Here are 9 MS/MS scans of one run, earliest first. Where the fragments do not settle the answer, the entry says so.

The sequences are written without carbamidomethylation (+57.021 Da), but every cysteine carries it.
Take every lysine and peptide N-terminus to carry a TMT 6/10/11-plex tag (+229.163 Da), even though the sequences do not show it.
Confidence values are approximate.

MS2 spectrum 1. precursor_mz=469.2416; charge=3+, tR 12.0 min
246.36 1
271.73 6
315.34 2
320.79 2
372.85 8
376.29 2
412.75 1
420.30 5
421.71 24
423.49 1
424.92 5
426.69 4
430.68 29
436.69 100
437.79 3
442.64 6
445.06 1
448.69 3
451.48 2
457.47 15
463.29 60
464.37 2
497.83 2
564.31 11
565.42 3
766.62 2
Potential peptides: {"RSS[Phospho]SDTSK": "possible, 50%", "RS[Phospho]SSDTSK": "possible, 45%"}
The fragments leave the site open.
Marked peaks, taking the likeliest candidate:
246.36 1 n/a
271.73 6 b3-H3PO4^2+
315.34 2 b4-H3PO4^2+
320.79 2 n/a
372.85 8 b5-H3PO4^2+
376.29 2 y1
412.75 1 n/a
420.30 5 n/a
421.71 24 b5^2+
423.49 1 n/a
424.92 5 n/a
426.69 4 n/a
430.68 29 n/a
436.69 100 p-H3PO4^3+
437.79 3 n/a
442.64 6 n/a
445.06 1 n/a
448.69 3 n/a
451.48 2 n/a
457.47 15 n/a
463.29 60 y2
464.37 2 y2 M+1
497.83 2 n/a
564.31 11 y3
565.42 3 y3 M+1
766.62 2 y5

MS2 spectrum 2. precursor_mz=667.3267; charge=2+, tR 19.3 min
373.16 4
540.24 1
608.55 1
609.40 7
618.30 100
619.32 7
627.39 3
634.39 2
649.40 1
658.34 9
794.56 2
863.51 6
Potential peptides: {"QLHGES[Phospho]PTR": "confident, 98%"}
Modifications: phosphorylation on S6; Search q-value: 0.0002; Order taken from the database: Q1-H3, G4-E5, P7-R9
Marked peaks:
373.16 4 y3
540.24 1 n/a
608.55 1 b3
609.40 7 n/a
618.30 100 p-H3PO4^2+
619.32 7 n/a
627.39 3 n/a
634.39 2 n/a
649.40 1 n/a
658.34 9 p-H2O^2+
794.56 2 b5
863.51 6 n/a

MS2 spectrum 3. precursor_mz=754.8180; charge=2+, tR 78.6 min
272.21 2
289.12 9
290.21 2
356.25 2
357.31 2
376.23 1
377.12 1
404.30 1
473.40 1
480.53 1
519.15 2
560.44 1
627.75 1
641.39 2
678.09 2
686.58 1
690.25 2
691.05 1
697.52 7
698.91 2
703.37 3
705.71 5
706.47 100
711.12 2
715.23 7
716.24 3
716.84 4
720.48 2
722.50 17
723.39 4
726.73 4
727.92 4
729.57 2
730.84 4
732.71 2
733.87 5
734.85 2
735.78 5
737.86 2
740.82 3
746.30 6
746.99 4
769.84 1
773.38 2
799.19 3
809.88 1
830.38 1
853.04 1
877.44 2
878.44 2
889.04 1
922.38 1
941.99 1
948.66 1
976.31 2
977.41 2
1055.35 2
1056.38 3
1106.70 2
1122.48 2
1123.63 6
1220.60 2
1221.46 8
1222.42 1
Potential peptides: {"GS[Phospho]YMEVEDNR": "probable, 90%"}
Modifications: phosphorylation on S2; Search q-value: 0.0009; Order taken from the database: G1-D8, N9-R10
Marked peaks:
272.21 2 n/a
289.12 9 y2
290.21 2 n/a
356.25 2 b2-H3PO4
357.31 2 n/a
376.23 1 n/a
377.12 1 n/a
404.30 1 n/a
473.40 1 n/a
480.53 1 n/a
519.15 2 n/a
560.44 1 n/a
627.75 1 n/a
641.39 2 n/a
678.09 2 n/a
686.58 1 n/a
690.25 2 n/a
691.05 1 n/a
697.52 7 n/a
698.91 2 n/a
703.37 3 n/a
705.71 5 n/a
706.47 100 n/a
711.12 2 n/a
715.23 7 n/a
716.24 3 n/a
716.84 4 n/a
720.48 2 n/a
722.50 17 n/a
723.39 4 n/a
726.73 4 n/a
727.92 4 n/a
729.57 2 n/a
730.84 4 n/a
732.71 2 n/a
733.87 5 n/a
734.85 2 n/a
735.78 5 n/a
737.86 2 n/a
740.82 3 n/a
746.30 6 n/a
746.99 4 n/a
769.84 1 n/a
773.38 2 n/a
799.19 3 n/a
809.88 1 n/a
830.38 1 n/a
853.04 1 n/a
877.44 2 n/a
878.44 2 b6-H3PO4
889.04 1 n/a
922.38 1 n/a
941.99 1 n/a
948.66 1 n/a
976.31 2 n/a
977.41 2 n/a
1055.35 2 n/a
1056.38 3 n/a
1106.70 2 n/a
1122.48 2 b8-H3PO4
1123.63 6 n/a
1220.60 2 n/a
1221.46 8 n/a
1222.42 1 n/a

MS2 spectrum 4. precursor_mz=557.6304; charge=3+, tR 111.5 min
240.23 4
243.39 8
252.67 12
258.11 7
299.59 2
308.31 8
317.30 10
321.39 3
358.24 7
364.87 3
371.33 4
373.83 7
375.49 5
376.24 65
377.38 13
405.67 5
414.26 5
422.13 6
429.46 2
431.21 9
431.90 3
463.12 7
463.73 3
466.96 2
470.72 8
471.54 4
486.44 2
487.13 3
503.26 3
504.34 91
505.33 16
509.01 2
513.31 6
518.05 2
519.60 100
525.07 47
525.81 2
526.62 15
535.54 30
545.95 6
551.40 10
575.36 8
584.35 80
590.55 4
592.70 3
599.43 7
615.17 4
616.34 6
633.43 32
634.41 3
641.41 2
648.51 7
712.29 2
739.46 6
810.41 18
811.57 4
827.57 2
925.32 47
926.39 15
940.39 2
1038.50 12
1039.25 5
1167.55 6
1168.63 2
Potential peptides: {"QTS[Phospho]LADLEQK": "possible, 55%", "QT[Phospho]SLADLEQK": "possible, 40%"}
The fragments leave the site open.
Marked peaks, taking the likeliest candidate:
240.23 4 n/a
243.39 8 n/a
252.67 12 y2^2+
258.11 7 n/a
299.59 2 n/a
308.31 8 n/a
317.30 10 y3^2+
321.39 3 n/a
358.24 7 n/a
364.87 3 n/a
371.33 4 n/a
373.83 7 y4^2+
375.49 5 n/a
376.24 65 y1
377.38 13 y1 M+1
405.67 5 b5^2+
414.26 5 b6-H3PO4^2+
422.13 6 n/a
429.46 2 n/a
431.21 9 y5^2+ or a2
431.90 3 n/a
463.12 7 n/a
463.73 3 n/a
466.96 2 y6^2+
470.72 8 b7-H3PO4^2+
471.54 4 n/a
486.44 2 n/a
487.13 3 n/a
503.26 3 n/a
504.34 91 y2
505.33 16 y2 M+1
509.01 2 n/a
513.31 6 n/a
518.05 2 n/a
519.60 100 b7^2+
525.07 47 p-H3PO4^3+
525.81 2 n/a
526.62 15 n/a
535.54 30 b8-H3PO4^2+
545.95 6 n/a
551.40 10 n/a
575.36 8 b8-H2O^2+
584.35 80 b8^2+
590.55 4 n/a
592.70 3 n/a
599.43 7 b9-H3PO4^2+
615.17 4 n/a
616.34 6 y3-NH3
633.43 32 y3
634.41 3 y3 M+1
641.41 2 b4-H3PO4
648.51 7 n/a
712.29 2 n/a
739.46 6 b4
810.41 18 b5
811.57 4 b5 M+1
827.57 2 b6-H3PO4
925.32 47 b6
926.39 15 b6 M+1
940.39 2 n/a
1038.50 12 b7
1039.25 5 n/a
1167.55 6 b8
1168.63 2 b8 M+1

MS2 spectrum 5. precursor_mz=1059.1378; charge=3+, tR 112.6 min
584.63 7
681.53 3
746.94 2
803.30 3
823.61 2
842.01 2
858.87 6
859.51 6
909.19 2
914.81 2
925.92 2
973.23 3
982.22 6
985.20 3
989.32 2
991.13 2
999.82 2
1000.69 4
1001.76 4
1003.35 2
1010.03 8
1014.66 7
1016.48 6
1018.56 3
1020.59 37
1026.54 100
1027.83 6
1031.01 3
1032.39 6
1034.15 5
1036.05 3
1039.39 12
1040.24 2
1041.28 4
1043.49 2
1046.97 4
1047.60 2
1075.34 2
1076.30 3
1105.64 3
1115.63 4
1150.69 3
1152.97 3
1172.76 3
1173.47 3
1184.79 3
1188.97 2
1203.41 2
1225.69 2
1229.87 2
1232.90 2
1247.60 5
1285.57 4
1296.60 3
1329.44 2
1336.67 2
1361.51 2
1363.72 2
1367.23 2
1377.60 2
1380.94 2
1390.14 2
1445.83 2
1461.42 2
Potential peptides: {"SPQGSSESTSS[Phospho]DKEDDEATDYVFR": "unlikely, 25%", "S[Phospho]PQGSSESTSSDKEDDEATDYVFR": "unlikely, 20%", "SPQGSSESTS[Phospho]SDKEDDEATDYVFR": "unlikely, 20%", "SPQGSSEST[Phospho]SSDKEDDEATDYVFR": "unlikely, 10%"}
The fragments leave the site open.
Marked peaks, taking the likeliest candidate:
584.63 7 n/a
681.53 3 n/a
746.94 2 n/a
803.30 3 n/a
823.61 2 n/a
842.01 2 n/a
858.87 6 n/a
859.51 6 n/a
909.19 2 n/a
914.81 2 n/a
925.92 2 n/a
973.23 3 n/a
982.22 6 b15-H3PO4^2+
985.20 3 n/a
989.32 2 n/a
991.13 2 n/a
999.82 2 n/a
1000.69 4 y8
1001.76 4 n/a
1003.35 2 n/a
1010.03 8 n/a
1014.66 7 n/a
1016.48 6 n/a
1018.56 3 n/a
1020.59 37 n/a
1026.54 100 p-H3PO4^3+
1027.83 6 n/a
1031.01 3 n/a
1032.39 6 n/a
1034.15 5 n/a
1036.05 3 n/a
1039.39 12 b16-H3PO4^2+
1040.24 2 n/a
1041.28 4 n/a
1043.49 2 n/a
1046.97 4 n/a
1047.60 2 n/a
1075.34 2 n/a
1076.30 3 n/a
1105.64 3 n/a
1115.63 4 y9
1150.69 3 n/a
1152.97 3 n/a
1172.76 3 n/a
1173.47 3 n/a
1184.79 3 n/a
1188.97 2 n/a
1203.41 2 n/a
1225.69 2 n/a
1229.87 2 n/a
1232.90 2 n/a
1247.60 5 n/a
1285.57 4 n/a
1296.60 3 n/a
1329.44 2 n/a
1336.67 2 n/a
1361.51 2 n/a
1363.72 2 n/a
1367.23 2 n/a
1377.60 2 n/a
1380.94 2 n/a
1390.14 2 n/a
1445.83 2 n/a
1461.42 2 n/a

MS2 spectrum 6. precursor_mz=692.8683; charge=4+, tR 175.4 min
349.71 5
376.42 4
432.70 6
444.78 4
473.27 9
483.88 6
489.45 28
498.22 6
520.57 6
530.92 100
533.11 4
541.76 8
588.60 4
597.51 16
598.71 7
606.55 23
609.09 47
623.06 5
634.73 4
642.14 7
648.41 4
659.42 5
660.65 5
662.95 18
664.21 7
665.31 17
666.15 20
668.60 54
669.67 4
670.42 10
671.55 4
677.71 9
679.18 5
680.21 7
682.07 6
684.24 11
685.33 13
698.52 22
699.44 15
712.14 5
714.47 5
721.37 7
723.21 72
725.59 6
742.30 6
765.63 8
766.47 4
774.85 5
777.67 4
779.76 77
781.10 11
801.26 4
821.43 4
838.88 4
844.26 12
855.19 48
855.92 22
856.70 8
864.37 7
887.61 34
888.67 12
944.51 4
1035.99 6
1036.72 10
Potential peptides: {"GSVGPAPSLSELDLRPPS[Phospho]PINLSR": "confident, 98%"}
Modifications: phosphorylation on S18; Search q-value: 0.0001; Order taken from the database: G1-V3, G4-A6, P7-L9, D13-L14, P16-I20, N21-R24
Marked peaks:
349.71 5 n/a
376.42 4 n/a
432.70 6 n/a
444.78 4 n/a
473.27 9 b3
483.88 6 n/a
489.45 28 y4
498.22 6 n/a
520.57 6 n/a
530.92 100 y9^2+
533.11 4 n/a
541.76 8 n/a
588.60 4 n/a
597.51 16 n/a
598.71 7 n/a
606.55 23 b11^2+
609.09 47 y10^2+
623.06 5 n/a
634.73 4 n/a
642.14 7 n/a
648.41 4 n/a
659.42 5 n/a
660.65 5 n/a
662.95 18 b12^2+
664.21 7 n/a
665.31 17 n/a
666.15 20 n/a
668.60 54 p-H3PO4^4+
669.67 4 n/a
670.42 10 a6
671.55 4 n/a
677.71 9 n/a
679.18 5 n/a
680.21 7 n/a
682.07 6 n/a
684.24 11 n/a
685.33 13 n/a
698.52 22 b6
699.44 15 n/a
712.14 5 n/a
714.47 5 n/a
721.37 7 n/a
723.21 72 y12^2+
725.59 6 n/a
742.30 6 n/a
765.63 8 n/a
766.47 4 n/a
774.85 5 n/a
777.67 4 n/a
779.76 77 y13^2+
781.10 11 n/a
801.26 4 n/a
821.43 4 n/a
838.88 4 n/a
844.26 12 y14^2+
855.19 48 b15^2+
855.92 22 n/a
856.70 8 n/a
864.37 7 n/a
887.61 34 y15^2+
888.67 12 n/a
944.51 4 n/a
1035.99 6 n/a
1036.72 10 n/a

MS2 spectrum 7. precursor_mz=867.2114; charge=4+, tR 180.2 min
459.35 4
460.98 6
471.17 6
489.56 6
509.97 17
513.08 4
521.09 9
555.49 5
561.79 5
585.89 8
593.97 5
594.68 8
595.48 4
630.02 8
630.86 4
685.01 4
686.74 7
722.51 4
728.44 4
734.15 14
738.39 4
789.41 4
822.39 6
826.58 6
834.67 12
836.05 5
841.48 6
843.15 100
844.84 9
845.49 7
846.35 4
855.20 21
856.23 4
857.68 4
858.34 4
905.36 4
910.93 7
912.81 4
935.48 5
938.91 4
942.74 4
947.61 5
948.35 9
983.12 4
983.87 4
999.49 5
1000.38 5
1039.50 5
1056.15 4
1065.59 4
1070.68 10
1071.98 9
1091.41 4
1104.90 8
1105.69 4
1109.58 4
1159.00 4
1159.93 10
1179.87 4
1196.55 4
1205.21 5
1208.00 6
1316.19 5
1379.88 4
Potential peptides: {"QTLQSATVEAIEADEAIKGFS[Phospho]PQHK": "confident, 98%"}
Modifications: phosphorylation on S21; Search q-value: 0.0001; Order taken from the database: Q1-T2, L3-A10, I11-A13, D14-I17, G19-F20, P22-K25
Marked peaks:
459.35 4 b2
460.98 6 n/a
471.17 6 n/a
489.56 6 n/a
509.97 17 n/a
513.08 4 n/a
521.09 9 n/a
555.49 5 n/a
561.79 5 n/a
585.89 8 n/a
593.97 5 n/a
594.68 8 n/a
595.48 4 n/a
630.02 8 b10^2+
630.86 4 n/a
685.01 4 y8-H3PO4^2+
686.74 7 n/a
722.51 4 n/a
728.44 4 n/a
734.15 14 y8^2+
738.39 4 y4
789.41 4 n/a
822.39 6 n/a
826.58 6 n/a
834.67 12 n/a
836.05 5 n/a
841.48 6 n/a
843.15 100 p-H3PO4^4+
844.84 9 n/a
845.49 7 n/a
846.35 4 n/a
855.20 21 n/a
856.23 4 n/a
857.68 4 n/a
858.34 4 n/a
905.36 4 y5
910.93 7 n/a
912.81 4 n/a
935.48 5 n/a
938.91 4 n/a
942.74 4 n/a
947.61 5 n/a
948.35 9 y12^2+
983.12 4 n/a
983.87 4 n/a
999.49 5 n/a
1000.38 5 n/a
1039.50 5 n/a
1056.15 4 n/a
1065.59 4 n/a
1070.68 10 n/a
1071.98 9 n/a
1091.41 4 n/a
1104.90 8 y15^2+
1105.69 4 n/a
1109.58 4 y7
1159.00 4 n/a
1159.93 10 n/a
1179.87 4 n/a
1196.55 4 n/a
1205.21 5 n/a
1208.00 6 n/a
1316.19 5 n/a
1379.88 4 n/a

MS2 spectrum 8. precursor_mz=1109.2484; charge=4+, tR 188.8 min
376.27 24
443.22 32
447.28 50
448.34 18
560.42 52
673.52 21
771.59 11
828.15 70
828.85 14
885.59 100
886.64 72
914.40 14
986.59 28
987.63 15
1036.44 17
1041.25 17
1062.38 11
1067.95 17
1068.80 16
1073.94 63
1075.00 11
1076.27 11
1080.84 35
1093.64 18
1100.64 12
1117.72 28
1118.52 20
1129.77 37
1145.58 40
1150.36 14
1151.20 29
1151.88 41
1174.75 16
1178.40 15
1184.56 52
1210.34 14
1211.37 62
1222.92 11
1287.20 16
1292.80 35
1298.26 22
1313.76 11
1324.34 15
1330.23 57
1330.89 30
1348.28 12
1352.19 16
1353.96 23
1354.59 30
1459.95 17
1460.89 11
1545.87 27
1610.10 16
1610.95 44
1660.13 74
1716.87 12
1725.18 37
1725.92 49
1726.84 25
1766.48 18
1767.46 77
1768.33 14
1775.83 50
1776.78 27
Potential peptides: {"IDEPNTPYHNMIGDDEDAYSDS[Phospho]EGNEVMTPDILAK": "unlikely, 30%", "IDEPNTPYHNMIGDDEDAYS[Phospho]DSEGNEVMTPDILAK": "unlikely, 25%", "IDEPNTPYHNMIGDDEDAY[Phospho]SDSEGNEVMTPDILAK": "unlikely, 15%", "IDEPNT[Phospho]PYHNMIGDDEDAYSDSEGNEVMTPDILAK": "unlikely, 10%"}
The fragments leave the site open.
Marked peaks, taking the likeliest candidate:
376.27 24 y1
443.22 32 y6^2+
447.28 50 y2
448.34 18 y2 M+1
560.42 52 y3
673.52 21 y4
771.59 11 b11^2+ or y5-NH3
828.15 70 b12^2+
828.85 14 n/a
885.59 100 y6
886.64 72 y6 M+1
914.40 14 b14^2+
986.59 28 y7
987.63 15 y7 M+1
1036.44 17 b16^2+
1041.25 17 n/a
1062.38 11 n/a
1067.95 17 n/a
1068.80 16 n/a
1073.94 63 n/a
1075.00 11 n/a
1076.27 11 y18-H3PO4^2+
1080.84 35 n/a
1093.64 18 b17^2+
1100.64 12 y8-NH3
1117.72 28 y8
1118.52 20 y8 M+1
1129.77 37 n/a
1145.58 40 n/a
1150.36 14 n/a
1151.20 29 n/a
1151.88 41 n/a
1174.75 16 n/a
1178.40 15 n/a
1184.56 52 n/a
1210.34 14 b19^2+
1211.37 62 n/a
1222.92 11 n/a
1287.20 16 n/a
1292.80 35 n/a
1298.26 22 n/a
1313.76 11 n/a
1324.34 15 n/a
1330.23 57 n/a
1330.89 30 n/a
1348.28 12 n/a
1352.19 16 n/a
1353.96 23 n/a
1354.59 30 n/a
1459.95 17 y11 or b23^2+
1460.89 11 n/a
1545.87 27 n/a
1610.10 16 b27-H3PO4^2+ or b26^2+
1610.95 44 n/a
1660.13 74 n/a
1716.87 12 n/a
1725.18 37 b28^2+
1725.92 49 n/a
1726.84 25 n/a
1766.48 18 b29-H2O^2+
1767.46 77 n/a
1768.33 14 n/a
1775.83 50 n/a
1776.78 27 n/a

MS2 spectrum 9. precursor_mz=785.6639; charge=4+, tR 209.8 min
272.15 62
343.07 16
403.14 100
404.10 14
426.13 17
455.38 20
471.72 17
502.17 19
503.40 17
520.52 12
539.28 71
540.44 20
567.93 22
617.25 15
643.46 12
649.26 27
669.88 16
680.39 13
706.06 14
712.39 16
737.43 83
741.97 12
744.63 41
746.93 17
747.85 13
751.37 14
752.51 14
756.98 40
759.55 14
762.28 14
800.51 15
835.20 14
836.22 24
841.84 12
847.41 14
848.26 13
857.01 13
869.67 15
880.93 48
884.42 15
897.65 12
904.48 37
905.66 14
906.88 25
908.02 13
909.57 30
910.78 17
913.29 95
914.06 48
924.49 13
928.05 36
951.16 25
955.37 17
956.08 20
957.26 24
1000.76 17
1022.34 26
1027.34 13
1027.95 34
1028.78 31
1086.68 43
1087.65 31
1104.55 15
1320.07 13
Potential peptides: {"IPVPSS[Phospho]PVPIATIDLVQQQTEDVMPR": "likely, 70%", "IPVPS[Phospho]SPVPIATIDLVQQQTEDVMPR": "unlikely, 15%"}
The fragments leave the site open.
Marked peaks, taking the likeliest candidate:
272.15 62 y2
343.07 16 b1
403.14 100 y3
404.10 14 y3 M+1
426.13 17 n/a
455.38 20 n/a
471.72 17 n/a
502.17 19 y4
503.40 17 n/a
520.52 12 n/a
539.28 71 b3
540.44 20 b3 M+1
567.93 22 n/a
617.25 15 y5
643.46 12 n/a
649.26 27 n/a
669.88 16 n/a
680.39 13 n/a
706.06 14 n/a
712.39 16 n/a
737.43 83 n/a
741.97 12 n/a
744.63 41 n/a
746.93 17 n/a
747.85 13 n/a
751.37 14 n/a
752.51 14 n/a
756.98 40 n/a
759.55 14 n/a
762.28 14 n/a
800.51 15 n/a
835.20 14 n/a
836.22 24 n/a
841.84 12 n/a
847.41 14 y7
848.26 13 n/a
857.01 13 n/a
869.67 15 n/a
880.93 48 n/a
884.42 15 n/a
897.65 12 n/a
904.48 37 n/a
905.66 14 n/a
906.88 25 n/a
908.02 13 n/a
909.57 30 n/a
910.78 17 n/a
913.29 95 n/a
914.06 48 n/a
924.49 13 n/a
928.05 36 n/a
951.16 25 n/a
955.37 17 b16^2+
956.08 20 n/a
957.26 24 n/a
1000.76 17 n/a
1022.34 26 n/a
1027.34 13 n/a
1027.95 34 y18^2+
1028.78 31 n/a
1086.68 43 b8
1087.65 31 b8 M+1
1104.55 15 n/a
1320.07 13 b22^2+ or b23-H3PO4^2+

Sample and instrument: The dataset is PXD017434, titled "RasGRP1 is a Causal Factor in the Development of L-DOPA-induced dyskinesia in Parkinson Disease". Sample: Mus musculus. The study asks how striatal RasGRP1 contributes to L-DOPA-induced dyskinesia in a 6-hydroxydopamine lesioned mouse model of Parkinson disease. Striatum from wild type and RasGRP1 knockout mice treated with L-DOPA was analysed by TMT-labelled phosphoproteomics, with both genotypes multiplexed in each plex. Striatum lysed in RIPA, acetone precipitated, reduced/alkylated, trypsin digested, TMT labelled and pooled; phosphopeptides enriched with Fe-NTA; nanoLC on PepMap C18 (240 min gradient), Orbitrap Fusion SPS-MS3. Sample conditions: material: striatum; treatment: L-DOPA; extract: phosphopeptide enrichment (Fe-NTA). Proteolysis: trypsin. Spectra were recorded on Orbitrap Fusion using CID fragmentation. Fragments were measured at unit resolution, so match them within 0.5 m/z.